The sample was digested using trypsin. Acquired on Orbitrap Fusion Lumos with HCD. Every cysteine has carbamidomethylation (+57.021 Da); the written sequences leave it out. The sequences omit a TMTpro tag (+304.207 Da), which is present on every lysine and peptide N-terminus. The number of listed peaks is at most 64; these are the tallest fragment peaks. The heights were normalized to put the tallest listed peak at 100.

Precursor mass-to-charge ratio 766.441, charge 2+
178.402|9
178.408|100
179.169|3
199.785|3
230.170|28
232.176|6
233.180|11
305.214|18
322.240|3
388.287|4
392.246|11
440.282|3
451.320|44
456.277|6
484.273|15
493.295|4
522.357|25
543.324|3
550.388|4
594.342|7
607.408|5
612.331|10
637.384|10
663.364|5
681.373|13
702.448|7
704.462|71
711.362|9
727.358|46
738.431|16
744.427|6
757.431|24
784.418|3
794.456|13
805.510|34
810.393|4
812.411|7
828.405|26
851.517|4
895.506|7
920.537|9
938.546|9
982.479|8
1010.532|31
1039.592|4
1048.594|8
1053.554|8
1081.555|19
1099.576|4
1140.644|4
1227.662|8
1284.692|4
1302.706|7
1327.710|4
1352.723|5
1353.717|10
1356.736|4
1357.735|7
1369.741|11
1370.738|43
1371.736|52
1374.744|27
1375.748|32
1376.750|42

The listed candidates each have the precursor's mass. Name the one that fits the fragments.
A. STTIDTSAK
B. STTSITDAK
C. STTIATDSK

B, which is STTSITDAK. b and y ions matched to peaks: 10 for A, 15 for B and 8 for C.

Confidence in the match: 0.90
Assigned peaks:
m/z 305.21: tag ion
m/z 392.25: b1
m/z 451.32: y1
m/z 493.30: b2
m/z 522.36: y2
m/z 594.34: b3
m/z 637.38: y3
m/z 663.36: b4-18
m/z 681.37: b4
m/z 738.43: y4
m/z 794.46: b5
m/z 851.52: y5
m/z 895.51: b6
m/z 920.54: y6-18
m/z 938.55: y6
m/z 1010.53: b7
m/z 1039.59: y7
m/z 1140.64: y8